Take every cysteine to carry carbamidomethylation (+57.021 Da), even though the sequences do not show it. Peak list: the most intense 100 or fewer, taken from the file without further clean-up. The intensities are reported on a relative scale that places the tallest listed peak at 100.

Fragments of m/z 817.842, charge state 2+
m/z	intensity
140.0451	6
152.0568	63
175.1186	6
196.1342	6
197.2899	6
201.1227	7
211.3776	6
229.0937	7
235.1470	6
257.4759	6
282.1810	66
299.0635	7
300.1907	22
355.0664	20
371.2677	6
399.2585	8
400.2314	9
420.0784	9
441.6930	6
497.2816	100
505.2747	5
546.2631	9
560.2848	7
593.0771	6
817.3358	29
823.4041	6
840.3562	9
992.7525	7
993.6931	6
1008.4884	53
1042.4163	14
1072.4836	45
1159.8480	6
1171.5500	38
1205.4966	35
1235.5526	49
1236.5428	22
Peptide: GGESVYSDMYGEQGR
Chance of being right: 90%
Modifications: none
Chemical formula: C67H99N19O27S
Theoretical neutral mass: 1633.6678 Da
Explained intensity: 10%
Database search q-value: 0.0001
Protein match: Peptidyl-prolyl cis-trans isomerase sig-7 (sig-7, G5EEW6)
Residues the ladder does not order: G1-V5, S7-D8, M9-Y10, G11-G14
Fragment matches: y1 = 175.1186, y5 = 546.2631, y7 = 840.3562, y9 = 1042.4163, y10 = 1205.4966

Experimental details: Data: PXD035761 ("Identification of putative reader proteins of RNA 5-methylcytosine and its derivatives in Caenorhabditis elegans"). Organism(s): Caenorhabditis elegans. Sample details: material: whole worm lysate, RNA bait pulldown; time: gravid adult; medium: NGM plates with E. coli HB101. Digest: trypsin. The instrument used was Q Exactive. Processing: isotope clusters collapsed and converted to charge 1; other peaks left as measured.